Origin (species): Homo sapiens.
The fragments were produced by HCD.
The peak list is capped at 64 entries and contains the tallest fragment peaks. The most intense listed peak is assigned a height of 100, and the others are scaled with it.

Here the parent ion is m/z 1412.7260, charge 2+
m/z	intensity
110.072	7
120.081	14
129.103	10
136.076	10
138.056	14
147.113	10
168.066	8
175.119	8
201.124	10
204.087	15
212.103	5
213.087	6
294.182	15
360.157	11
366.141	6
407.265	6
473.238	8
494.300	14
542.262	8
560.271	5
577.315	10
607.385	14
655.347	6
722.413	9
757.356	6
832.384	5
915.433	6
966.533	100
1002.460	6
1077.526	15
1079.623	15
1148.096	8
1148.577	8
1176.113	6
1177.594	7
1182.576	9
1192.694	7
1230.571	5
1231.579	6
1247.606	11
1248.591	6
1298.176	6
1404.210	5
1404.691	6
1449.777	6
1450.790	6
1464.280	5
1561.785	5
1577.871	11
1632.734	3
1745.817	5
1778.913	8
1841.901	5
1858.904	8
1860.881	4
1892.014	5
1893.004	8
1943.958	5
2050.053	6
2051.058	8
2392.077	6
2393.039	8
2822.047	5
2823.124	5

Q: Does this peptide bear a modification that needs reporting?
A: Nope.

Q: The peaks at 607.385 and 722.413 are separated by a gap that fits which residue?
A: The residue matching the gap of 115.028 is aspartate (D), residue mass 115.027.

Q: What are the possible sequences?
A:
#1 VSGTEGPFGTSNIQEQLLPFDLSIFK: very high

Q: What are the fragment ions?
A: 966.533 [y8+], 1079.623 [y9+], 294.182 [y2+], 120.081 [Imm-F], 494.300 [y4+], 607.385 [y5+], 1577.871 [y13+], 1247.606 [b13+], 360.157 [internal PFD], 147.113 [y1+], 201.124 [internal LS], 129.103 [y1-H2O+], 722.413 [y6+], 2051.058 [y18+ iso1], 473.238 [internal LPFD], 1893.004 [y16+ iso1], 1858.904 [b18+], 1192.694 [y10+], 407.265 [y3+], 1231.579 [b13-NH3+ iso1], 915.433 [b10-H2O+], 1176.113 [y21++], 757.356 [b8-H2O+], 1450.790 [y12+ iso1], 1449.777 [y12+], 2050.053 [y18+], 1002.460 [b11-H2O+], 1745.817 [b17+], 832.384 [b9+], 560.271 [internal PFDLS], 1404.210 [precursor-NH3++], 1892.014 [y16+], 1230.571 [b13-NH3+], 1841.901 [b18-NH3+], 1632.734 [b16+]